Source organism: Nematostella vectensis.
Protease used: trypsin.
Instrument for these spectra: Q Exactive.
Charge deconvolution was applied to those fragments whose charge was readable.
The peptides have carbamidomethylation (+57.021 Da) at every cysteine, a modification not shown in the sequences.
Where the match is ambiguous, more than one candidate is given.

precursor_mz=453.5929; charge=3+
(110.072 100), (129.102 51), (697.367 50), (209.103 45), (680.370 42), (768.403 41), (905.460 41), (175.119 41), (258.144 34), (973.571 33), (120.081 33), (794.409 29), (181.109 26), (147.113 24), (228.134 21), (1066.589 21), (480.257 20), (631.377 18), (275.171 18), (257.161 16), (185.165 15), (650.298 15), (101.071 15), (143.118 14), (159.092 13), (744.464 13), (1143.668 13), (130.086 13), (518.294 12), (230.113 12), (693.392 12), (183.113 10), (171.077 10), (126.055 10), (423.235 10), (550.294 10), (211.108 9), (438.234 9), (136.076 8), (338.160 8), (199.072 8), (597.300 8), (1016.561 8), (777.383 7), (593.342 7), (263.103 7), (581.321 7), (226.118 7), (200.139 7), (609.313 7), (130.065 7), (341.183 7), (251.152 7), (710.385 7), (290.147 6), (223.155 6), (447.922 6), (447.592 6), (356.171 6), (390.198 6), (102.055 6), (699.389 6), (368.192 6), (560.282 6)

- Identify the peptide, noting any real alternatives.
  QSGLTQLLKDQK
Match confidence: confident
Lower-ranked matches: none close

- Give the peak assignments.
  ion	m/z
y1-H2O	129.10
y2-NH3	258.14
y8	973.57
y1	147.11
b10-H2O	1066.59
y5	631.38
y2	275.17
y2-H2O	257.16
a1	101.07
y6	744.46
y10	1143.67
y1-NH3	130.09
y4	518.29
b2-NH3	199.07
b6-H2O	597.30
b7-H2O	710.39
p-H2O 3+ isotope	447.92
p-H2O 3+	447.59
y3	390.20
b4-H2O	368.19